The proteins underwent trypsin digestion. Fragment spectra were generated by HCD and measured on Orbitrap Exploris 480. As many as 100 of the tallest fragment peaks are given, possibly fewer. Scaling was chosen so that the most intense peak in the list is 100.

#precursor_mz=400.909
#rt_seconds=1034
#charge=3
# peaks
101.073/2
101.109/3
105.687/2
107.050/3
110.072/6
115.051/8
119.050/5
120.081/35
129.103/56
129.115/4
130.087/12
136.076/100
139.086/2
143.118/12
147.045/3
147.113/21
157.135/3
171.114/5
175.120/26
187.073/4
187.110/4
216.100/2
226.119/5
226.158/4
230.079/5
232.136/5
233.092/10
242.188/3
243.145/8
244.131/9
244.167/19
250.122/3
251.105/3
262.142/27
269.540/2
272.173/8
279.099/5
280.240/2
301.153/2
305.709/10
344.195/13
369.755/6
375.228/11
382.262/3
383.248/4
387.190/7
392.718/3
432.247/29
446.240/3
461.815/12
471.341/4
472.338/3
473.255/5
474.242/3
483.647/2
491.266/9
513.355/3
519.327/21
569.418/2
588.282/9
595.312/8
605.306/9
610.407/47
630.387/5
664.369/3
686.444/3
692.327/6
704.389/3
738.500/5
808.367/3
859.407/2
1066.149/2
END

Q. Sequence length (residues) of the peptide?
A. Length: 10 residues.

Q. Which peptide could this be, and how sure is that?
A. YDALKPIKPR (confident)

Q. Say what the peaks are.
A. immonium K at 101.109, immonium R at 129.115, immonium Y at 136.076, y1+ at 175.120, a2+ at 251.105, y2+ at 272.173, b2+ at 279.099, y5++ at 305.709, y6++ at 369.755, b7-NH3++ at 392.718, y8++ at 461.815, y4+ at 513.355, y9++ at 519.327, y5+ at 610.407, y6+ at 738.500

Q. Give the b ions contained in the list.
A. b2.

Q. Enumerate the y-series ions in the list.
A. y1, y2, y4, y5, y6, y8 and y9.